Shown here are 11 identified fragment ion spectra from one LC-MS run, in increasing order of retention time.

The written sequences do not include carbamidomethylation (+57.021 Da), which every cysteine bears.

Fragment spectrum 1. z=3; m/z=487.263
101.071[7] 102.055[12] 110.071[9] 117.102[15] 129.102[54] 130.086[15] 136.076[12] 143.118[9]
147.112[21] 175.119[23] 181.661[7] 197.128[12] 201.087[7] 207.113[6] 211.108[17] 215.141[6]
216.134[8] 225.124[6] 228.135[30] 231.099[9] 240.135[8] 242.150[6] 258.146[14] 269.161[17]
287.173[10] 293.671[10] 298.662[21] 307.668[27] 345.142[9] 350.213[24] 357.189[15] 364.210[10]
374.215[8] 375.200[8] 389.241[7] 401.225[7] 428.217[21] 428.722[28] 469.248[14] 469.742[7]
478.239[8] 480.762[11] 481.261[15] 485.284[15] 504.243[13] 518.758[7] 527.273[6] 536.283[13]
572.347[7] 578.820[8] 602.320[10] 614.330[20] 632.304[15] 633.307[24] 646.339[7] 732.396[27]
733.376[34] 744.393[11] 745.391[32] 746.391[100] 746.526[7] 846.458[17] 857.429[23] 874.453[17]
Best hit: RAEKELSEQIEK, probability 99%
Cleavages seen: 7 of 11; Neutral mass: 1458.767 Da; Residues the ladder does not order: R1-E3, E8-Q9, I10-E11
Assigned peaks: 129.102 y1-18, 733.376 y6, 307.668 b5^2+, 298.662 b5-18^2+, 147.112 y1, 614.330 b5, 846.458 y7, 357.189 b3, 130.086 y1-17, 485.284 b4, 481.261 parent-18^3+, 258.146 y2-18, 536.283 b9^2+, 102.055 imm. E, 364.210 b6^2+, 345.142 internal SEQ, 389.241 y3, 101.071 imm. Q, 646.339 y5, 527.273 b9-18^2+
Likely also present: VQLQEAER, charge 2, m/z 486.76; its peaks: 175.119 y1, 228.135 b2, 375.200 y3, 504.243 y4, 632.304 y5, 745.391 y6

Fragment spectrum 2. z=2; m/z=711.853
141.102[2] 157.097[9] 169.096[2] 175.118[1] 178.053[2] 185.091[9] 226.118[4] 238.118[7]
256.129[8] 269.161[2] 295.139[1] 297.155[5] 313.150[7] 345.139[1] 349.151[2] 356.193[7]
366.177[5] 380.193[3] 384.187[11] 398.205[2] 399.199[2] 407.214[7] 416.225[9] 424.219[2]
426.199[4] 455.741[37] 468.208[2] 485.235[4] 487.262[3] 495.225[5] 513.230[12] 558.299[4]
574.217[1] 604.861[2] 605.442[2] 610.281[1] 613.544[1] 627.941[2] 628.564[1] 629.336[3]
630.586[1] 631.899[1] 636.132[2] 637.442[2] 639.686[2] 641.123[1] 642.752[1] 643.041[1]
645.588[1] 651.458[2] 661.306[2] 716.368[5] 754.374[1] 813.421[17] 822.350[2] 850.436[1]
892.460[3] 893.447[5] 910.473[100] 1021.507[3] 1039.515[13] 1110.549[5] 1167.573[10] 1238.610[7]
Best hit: SPAGAEPPSAAAPSGR, probability 99%
Cleavages seen: 12 of 15; Neutral mass: 1421.691 Da; Residues the ladder does not order: S1-P2, P13-G15
Assigned peaks: 910.473 y10, 455.741 y10^2+, 813.421 y9, 1039.515 y11, 513.230 b6, 384.187 b5, 1167.573 y13, 185.091 b2, 416.225 y4, 157.097 a2, 256.129 b3, 313.150 b4, 1238.610 y14, 356.193 a5, 407.214 y9^2+, 238.118 b3-18, 716.368 y8, 366.177 b5-18, 297.155 internal PAGA, 1110.549 y12, 893.447 y10-17, 426.199 internal PAGAE, 558.299 y6, 485.235 a6, 226.118 internal PAG, 487.262 y5, 629.336 y7, 1021.507 y11-18, 892.460 y10-18, 169.096 internal PA, 399.199 y4-17, 398.205 y9-18^2+, 141.102 internal PA-28, 424.219 internal PPSAA, 295.139 b4-18, 175.118 y1, 610.281 b7

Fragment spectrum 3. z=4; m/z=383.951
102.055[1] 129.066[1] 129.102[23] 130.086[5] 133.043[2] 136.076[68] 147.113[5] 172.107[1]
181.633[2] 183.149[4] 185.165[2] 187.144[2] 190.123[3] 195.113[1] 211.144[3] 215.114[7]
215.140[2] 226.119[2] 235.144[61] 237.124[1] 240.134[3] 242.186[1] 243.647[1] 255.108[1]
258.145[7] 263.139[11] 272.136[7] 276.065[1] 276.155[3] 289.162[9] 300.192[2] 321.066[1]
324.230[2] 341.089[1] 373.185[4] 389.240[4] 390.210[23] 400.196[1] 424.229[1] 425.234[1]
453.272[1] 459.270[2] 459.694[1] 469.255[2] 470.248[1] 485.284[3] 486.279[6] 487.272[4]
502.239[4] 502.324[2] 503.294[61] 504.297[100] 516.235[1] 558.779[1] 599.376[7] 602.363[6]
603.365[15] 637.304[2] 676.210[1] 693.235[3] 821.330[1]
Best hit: LKECCDKPLLEK, probability 90%
Cleavages seen: 6 of 11; Neutral mass: 1531.775 Da; Residues the ladder does not order: L1-K2, E3-K7
Assigned peaks: 129.102 y1-18, 258.145 y2-18, 599.376 y5, 130.086 y1-17, 147.113 y1, 389.240 y3, 276.155 y2, 502.324 y4, 300.192 y5^2+, 637.304 y10-18^2+, 133.043 imm. C(cam), 516.235 b8^2+, 102.055 imm. E, 242.186 b2

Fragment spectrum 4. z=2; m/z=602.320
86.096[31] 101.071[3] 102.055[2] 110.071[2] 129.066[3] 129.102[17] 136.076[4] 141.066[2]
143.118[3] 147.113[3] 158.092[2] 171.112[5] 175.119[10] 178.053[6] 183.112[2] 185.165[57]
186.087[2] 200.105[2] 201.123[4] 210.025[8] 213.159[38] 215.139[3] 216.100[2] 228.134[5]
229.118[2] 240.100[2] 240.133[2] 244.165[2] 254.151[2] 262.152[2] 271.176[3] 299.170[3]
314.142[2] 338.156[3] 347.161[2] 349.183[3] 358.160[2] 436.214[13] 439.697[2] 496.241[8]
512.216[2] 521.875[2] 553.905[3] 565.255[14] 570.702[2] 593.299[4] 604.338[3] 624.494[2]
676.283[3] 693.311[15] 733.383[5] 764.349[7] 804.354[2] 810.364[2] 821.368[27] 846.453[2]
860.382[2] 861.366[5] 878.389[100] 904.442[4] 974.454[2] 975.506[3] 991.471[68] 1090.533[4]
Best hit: LVIGGAQESSSR, probability 99%
Cleavages seen: 11 of 11; Neutral mass: 1202.625 Da; Residues the ladder does not order: none
Assigned peaks: 878.389 y9, 991.471 y10, 185.165 a2, 213.159 b2, 86.096 imm. L/I, 821.368 y8, 693.311 y6, 565.255 y5, 436.214 y4, 175.119 y1, 496.241 y10^2+, 764.349 y7, 171.112 internal IG, 228.134 internal IGG, 861.366 y9-17, 1090.533 y11, 101.071 imm. Q, 349.183 y3, 338.156 y6-18^2+, 299.170 internal IGGA, 129.066 internal GA, 676.283 y6-17, 143.118 internal IG-28, 262.152 y2, 860.382 y9-18, 974.454 y10-17, 439.697 y9^2+, 347.161 y6^2+, 158.092 y1-17, 804.354 y8-17, 102.055 imm. E, 314.142 internal GGAQ, 186.087 internal GGA

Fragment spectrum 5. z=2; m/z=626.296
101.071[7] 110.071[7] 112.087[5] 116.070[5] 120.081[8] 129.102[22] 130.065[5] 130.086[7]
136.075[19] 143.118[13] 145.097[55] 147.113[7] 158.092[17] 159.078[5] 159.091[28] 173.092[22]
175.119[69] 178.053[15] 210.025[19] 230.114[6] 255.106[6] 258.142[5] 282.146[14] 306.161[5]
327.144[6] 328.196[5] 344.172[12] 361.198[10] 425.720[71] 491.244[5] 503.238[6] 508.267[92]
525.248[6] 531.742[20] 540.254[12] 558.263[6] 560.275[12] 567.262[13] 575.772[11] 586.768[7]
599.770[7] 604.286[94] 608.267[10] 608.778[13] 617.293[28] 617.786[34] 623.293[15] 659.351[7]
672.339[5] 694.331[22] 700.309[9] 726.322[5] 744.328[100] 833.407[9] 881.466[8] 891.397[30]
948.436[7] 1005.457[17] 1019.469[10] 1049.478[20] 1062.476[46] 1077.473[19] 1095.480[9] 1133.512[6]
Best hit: TAGGDRADFWR, probability 99%
Cleavages seen: 9 of 10; Neutral mass: 1250.577 Da; Residues the ladder does not order: G4-D5
Assigned peaks: 744.328 b8, 508.267 y3, 425.720 y6^2+, 175.119 y1, 145.097 a2, 1062.476 y9-17, 617.786 parent-17^2+, 891.397 b9, 159.091 imm. W, 617.293 parent-18^2+, 694.331 y5, 173.092 b2, 531.742 y9-17^2+, 1049.478 a10, 1077.473 b10, 158.092 y1-17, 1005.457 y8-17, 623.293 y4, 567.262 y10-17^2+, 344.172 y2-17, 540.254 y9^2+, 575.772 y10^2+, 361.198 y2, 833.407 y6-17, 120.081 imm. F, 948.436 y7-17, 1133.512 y10-17, 558.263 b6, 230.114 b3, 491.244 y3-17, 726.322 b8-18, 112.087 imm. R-17

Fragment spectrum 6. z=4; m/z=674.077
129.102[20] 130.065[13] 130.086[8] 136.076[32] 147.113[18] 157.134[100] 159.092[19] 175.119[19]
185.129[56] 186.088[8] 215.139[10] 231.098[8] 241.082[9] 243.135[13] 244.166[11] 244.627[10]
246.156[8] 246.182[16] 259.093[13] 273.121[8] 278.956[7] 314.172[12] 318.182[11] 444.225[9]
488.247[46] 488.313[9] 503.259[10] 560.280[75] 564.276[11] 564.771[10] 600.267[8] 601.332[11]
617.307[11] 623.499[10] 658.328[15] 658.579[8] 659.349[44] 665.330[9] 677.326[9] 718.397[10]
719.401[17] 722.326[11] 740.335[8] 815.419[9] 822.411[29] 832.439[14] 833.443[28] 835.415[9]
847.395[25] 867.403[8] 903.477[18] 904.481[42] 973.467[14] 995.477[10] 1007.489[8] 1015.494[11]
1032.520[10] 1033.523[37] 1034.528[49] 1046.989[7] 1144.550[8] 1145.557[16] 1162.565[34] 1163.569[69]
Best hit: RPIDSYDLPKREDDTSGM[+15.9949]LPTDR, probability 90%
Cleavages seen: 6 of 22; Neutral mass: 2692.279 Da; Residues the ladder does not order: R1-D7, P9-G17, P20-D22
Assigned peaks: 488.247 y4, 136.076 imm. Y, 847.395 b7, 175.119 y1, 973.467 b17^2+, 601.332 y5, 244.627 y4^2+, 835.415 y15-64^2+, 273.121 y2-17, 867.403 y15^2+, 1046.989 b18^2+

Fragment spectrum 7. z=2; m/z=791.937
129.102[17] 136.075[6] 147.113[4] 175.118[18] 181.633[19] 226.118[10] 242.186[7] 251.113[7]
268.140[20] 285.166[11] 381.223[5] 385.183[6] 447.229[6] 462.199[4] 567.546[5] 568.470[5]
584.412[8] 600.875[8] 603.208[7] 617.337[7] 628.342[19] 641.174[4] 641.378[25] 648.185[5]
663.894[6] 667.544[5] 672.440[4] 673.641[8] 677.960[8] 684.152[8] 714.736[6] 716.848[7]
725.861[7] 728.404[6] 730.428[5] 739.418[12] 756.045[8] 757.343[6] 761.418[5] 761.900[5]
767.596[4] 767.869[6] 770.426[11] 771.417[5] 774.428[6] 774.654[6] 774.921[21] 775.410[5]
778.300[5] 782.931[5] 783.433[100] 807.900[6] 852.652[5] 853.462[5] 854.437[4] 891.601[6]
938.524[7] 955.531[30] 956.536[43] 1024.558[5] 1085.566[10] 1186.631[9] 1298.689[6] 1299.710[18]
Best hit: QRLTEPQLGLGSQR, probability 90%
Cleavages seen: 6 of 13; Neutral mass: 1581.859 Da; Residues the ladder does not order: Q1-R2, L3-E5, P6-Q7, G9-L10, G11-Q13
Assigned peaks: 783.433 parent-17^2+, 955.531 y9, 268.140 b2-17, 628.342 b5, 175.118 y1, 285.166 b2, 617.337 y6, 1298.689 y12, 447.229 y4, 782.931 parent-18^2+, 853.462 b7, 381.223 b3-17, 730.428 y7

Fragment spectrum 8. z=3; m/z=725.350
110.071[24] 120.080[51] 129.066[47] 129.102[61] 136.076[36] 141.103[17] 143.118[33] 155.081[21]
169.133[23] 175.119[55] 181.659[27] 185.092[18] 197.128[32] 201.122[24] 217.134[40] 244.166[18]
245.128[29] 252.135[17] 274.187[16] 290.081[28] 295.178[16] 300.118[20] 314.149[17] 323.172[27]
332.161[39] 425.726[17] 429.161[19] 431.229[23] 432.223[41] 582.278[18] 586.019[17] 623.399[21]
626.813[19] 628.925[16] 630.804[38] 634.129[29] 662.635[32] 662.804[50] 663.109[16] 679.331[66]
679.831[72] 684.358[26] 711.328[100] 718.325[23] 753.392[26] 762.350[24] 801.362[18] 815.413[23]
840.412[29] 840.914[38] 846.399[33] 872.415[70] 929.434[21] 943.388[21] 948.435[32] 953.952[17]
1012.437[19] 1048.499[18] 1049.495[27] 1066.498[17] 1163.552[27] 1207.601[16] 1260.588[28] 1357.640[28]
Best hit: VPFSPGPAPPPHM[+15.9949]GELDQER, probability 90%
Cleavages seen: 7 of 19; Neutral mass: 2173.028 Da; Residues the ladder does not order: V1-P2, F3-S4, P5-A8, P10-M13, G14-D17, Q18-E19
Assigned peaks: 711.328 y12^2+, 679.831 y12-64^2+ isotope, 872.415 y16^2+, 679.331 y12-64^2+, 175.119 y1, 120.080 imm. F, 662.804 y11^2+, 432.223 y3, 332.161 internal PFS, 840.914 y16-64^2+ isotope, 630.804 y11-64^2+, 846.399 y7, 197.128 b2, 840.412 y16-64^2+, 1163.552 y10-64, 323.172 internal PGPA, 753.392 b8, 110.071 imm. H, 169.133 a2, 431.229 b4, 929.434 y8-64, 252.135 internal PGP, 314.149 internal PFS-18, 1066.498 y9-64

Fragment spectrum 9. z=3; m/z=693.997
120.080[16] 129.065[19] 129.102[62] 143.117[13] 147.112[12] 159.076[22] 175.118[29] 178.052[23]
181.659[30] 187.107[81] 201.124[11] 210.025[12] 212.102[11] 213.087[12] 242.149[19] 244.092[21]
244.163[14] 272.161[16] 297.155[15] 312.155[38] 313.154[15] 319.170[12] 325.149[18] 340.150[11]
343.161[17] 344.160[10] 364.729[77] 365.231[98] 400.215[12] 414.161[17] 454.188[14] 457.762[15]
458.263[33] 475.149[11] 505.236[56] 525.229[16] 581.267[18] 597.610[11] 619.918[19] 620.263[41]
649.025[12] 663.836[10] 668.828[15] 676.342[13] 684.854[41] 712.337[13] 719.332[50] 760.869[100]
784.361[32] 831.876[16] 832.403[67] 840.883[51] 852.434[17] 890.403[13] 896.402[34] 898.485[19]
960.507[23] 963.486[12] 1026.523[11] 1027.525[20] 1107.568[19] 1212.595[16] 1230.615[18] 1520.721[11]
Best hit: TGLQCPSNDFKLVDGESGR, probability 99%
Cleavages seen: 14 of 18; Neutral mass: 2078.969 Da; Residues the ladder does not order: T1-G2, N8-D9, G15-E16, S17-G18
Assigned peaks: 760.869 y14^2+, 832.403 y8, 505.236 y5, 840.883 y15^2+, 719.332 y7, 620.263 y6, 896.402 y16-17^2+, 175.118 y1, 960.507 y9, 159.076 b2, 1107.568 y10, 414.161 internal PSND, 831.876 y15-18^2+, 120.080 imm. F, 272.161 b3, 668.828 y12^2+, 244.163 a3, 712.337 y13^2+, 319.170 y3, 400.215 b4, 1520.721 y14

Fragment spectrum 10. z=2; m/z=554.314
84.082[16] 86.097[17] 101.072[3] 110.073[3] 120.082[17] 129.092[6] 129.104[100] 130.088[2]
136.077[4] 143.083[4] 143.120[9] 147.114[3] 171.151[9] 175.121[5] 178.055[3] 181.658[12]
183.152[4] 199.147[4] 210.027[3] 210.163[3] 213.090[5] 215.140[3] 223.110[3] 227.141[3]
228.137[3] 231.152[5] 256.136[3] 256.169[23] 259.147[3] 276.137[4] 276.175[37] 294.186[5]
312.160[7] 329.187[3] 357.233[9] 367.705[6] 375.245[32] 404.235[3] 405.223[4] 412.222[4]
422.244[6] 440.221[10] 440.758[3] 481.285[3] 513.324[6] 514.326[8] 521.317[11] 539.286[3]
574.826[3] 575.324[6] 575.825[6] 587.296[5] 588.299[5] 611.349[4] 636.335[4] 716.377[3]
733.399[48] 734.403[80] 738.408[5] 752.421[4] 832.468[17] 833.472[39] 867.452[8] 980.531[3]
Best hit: FKVPDVQFK, probability 99%
Cleavages seen: 6 of 8; Neutral mass: 1106.613 Da; Residues the ladder does not order: F1-K2, P4-D5
Assigned peaks: 129.104 y1-18, 733.399 y6, 276.175 b2, 375.245 b3, 832.468 y7, 120.082 imm. F, 84.082 imm. K-17, 521.317 y4, 440.221 internal PDVQ, 357.233 b3-18, 312.160 internal VPD, 422.244 y3, 294.186 y2, 405.223 y3-17, 404.235 y3-18, 147.114 y1, 259.147 b2-17, 716.377 y6-17, 101.072 imm. Q, 228.137 b4-17^2+, 130.088 y1-17

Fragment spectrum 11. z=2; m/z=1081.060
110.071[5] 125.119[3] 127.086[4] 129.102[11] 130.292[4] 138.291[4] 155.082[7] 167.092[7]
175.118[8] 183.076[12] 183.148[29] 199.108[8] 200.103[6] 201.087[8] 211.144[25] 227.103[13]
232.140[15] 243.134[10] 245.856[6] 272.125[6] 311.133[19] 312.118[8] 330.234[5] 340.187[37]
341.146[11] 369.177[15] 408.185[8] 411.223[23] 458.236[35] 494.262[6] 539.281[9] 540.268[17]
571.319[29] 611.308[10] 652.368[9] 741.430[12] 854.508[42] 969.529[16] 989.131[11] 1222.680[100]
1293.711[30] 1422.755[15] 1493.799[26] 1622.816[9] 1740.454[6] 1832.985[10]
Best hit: EAQPLEAEAPGVDLGILPEGR, probability 99%
Cleavages seen: 14 of 20; Neutral mass: 2160.105 Da; Residues the ladder does not order: E1-A2, P4-L5, P10-V12, G15-I16, P18-E19
Assigned peaks: 1222.680 y12, 854.508 y8, 340.187 internal PLE, 458.236 y4, 1293.711 y13, 571.319 y5, 183.148 internal PL-28, 1493.799 y15, 211.144 internal PL, 411.223 internal PLEA, 311.133 b3-18, 540.268 internal PLEAE, 969.529 y9, 232.140 y2, 369.177 internal AEAP, 1422.755 y14, 227.103 internal PE, 741.430 y7, 183.076 b2-18, 243.134 internal LE, 1832.985 y18, 1622.816 y16, 539.281 b5, 312.118 b3-17, 199.108 internal PE-28, 175.118 y1, 408.185 b4-18, 201.087 b2, 155.082 internal PG, 200.103 internal AQ, 272.125 internal AEA, 127.086 internal PG-28

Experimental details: The material is from Mus musculus. Conditions of this sample: material: keratinocytes; genotype: Cre-inducible TurboID-MAP3K1 transgenic. Peptides were generated by digestion with trypsin. The measurements used Orbitrap Eclipse as the mass spectrometer and HCD for fragmentation.